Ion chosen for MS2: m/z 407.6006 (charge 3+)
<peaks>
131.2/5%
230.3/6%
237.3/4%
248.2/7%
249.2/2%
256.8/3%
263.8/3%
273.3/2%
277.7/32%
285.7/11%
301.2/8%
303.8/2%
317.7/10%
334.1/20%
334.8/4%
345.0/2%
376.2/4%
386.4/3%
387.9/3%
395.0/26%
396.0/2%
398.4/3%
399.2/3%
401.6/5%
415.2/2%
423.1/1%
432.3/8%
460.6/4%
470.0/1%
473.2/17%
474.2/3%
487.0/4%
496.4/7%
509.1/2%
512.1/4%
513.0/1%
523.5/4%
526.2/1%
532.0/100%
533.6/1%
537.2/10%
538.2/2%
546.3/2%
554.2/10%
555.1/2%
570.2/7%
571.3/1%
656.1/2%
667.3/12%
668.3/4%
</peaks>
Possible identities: {"[+229.1629]-RAPPPPK[+229.1629]": "probable, 95%"}
Mods: a TMT 6/10/11-plex tag on the N-terminus and a TMT 6/10/11-plex tag on K7
Chemical formula: C51[13C]8H99N13[15N]2O12
Calculated mass: 1219.7807 Da
Mass error: -0.6 ppm
Share of listed intensity explained: 36%
Cleavages seen: 4 of 6
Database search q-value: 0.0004
From protein: SH3 and multiple ankyrin repeat domains protein 3 (SHANK3, Q9BYB0)
Fragment matches: 277.7 = b3 2+, 285.7 = y3 2+, 334.1 = y4 2+, 376.2 = y1, 473.2 = y2, 474.2 = y2 isotope, 537.2 = b3-NH3, 538.2 = b3-NH3 isotope, 554.2 = b3, 555.1 = b3 isotope, 570.2 = y3, 571.3 = y3 isotope, 667.3 = y4, 668.3 = y4 isotope

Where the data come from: Organism(s): Homo sapiens. Recorded for this sample: strain: WM3918; material: melanoma cells; genotype: CRKL overexpression; extract: anti-V5 immunoprecipitation; multiplexed groups: V5-tagged CRKL bait (6 replicates) and untagged CRKL control (5 replicates). Digest: trypsin. Note that the data were acquired on Orbitrap Fusion Lumos with CID fragmentation. Expect fragment mass errors of up to 0.5 m/z.